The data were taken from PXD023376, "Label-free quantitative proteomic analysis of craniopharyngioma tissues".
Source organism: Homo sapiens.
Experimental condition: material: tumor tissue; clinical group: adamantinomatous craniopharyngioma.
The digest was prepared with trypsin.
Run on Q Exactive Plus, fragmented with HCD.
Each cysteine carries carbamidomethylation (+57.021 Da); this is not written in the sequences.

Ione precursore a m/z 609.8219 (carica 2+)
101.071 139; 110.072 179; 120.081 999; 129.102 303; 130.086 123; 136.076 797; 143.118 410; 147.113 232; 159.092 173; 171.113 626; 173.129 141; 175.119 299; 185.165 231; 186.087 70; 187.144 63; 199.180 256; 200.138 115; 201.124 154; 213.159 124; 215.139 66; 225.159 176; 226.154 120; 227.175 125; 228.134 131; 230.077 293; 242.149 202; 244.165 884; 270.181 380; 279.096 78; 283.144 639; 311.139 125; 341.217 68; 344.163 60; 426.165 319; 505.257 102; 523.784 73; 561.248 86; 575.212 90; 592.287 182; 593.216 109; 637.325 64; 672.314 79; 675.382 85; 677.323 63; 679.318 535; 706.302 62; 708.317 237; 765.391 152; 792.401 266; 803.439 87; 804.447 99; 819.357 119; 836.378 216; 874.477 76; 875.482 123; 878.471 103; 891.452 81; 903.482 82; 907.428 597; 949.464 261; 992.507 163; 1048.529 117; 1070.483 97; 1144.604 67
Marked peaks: 147.113: y1 +K, 244.165: y2 +P, 561.248: y5 +SDD, 708.317: y6 +F, 836.378: y7 +Q, 949.464: y8 +I, 1048.529: y9 +V, 171.113: b2 +VA, 270.181: b3 +V, 129.102: y1-H2O, 130.086: y1-NH3, 226.154: y2-H2O, 819.357: y7-NH3, 143.118: a2, 341.217: VIQ internal, 101.071: imm(Q), 120.081: imm(F)
Match: VAVIQFSDDPK, probability 0.99
PTMs: none; Calculated monoisotopic mass: 1217.6292 Da; Mass error: +0.0 ppm; Matched intensity: 39%; Backbone bonds with an ion: 7 of 10; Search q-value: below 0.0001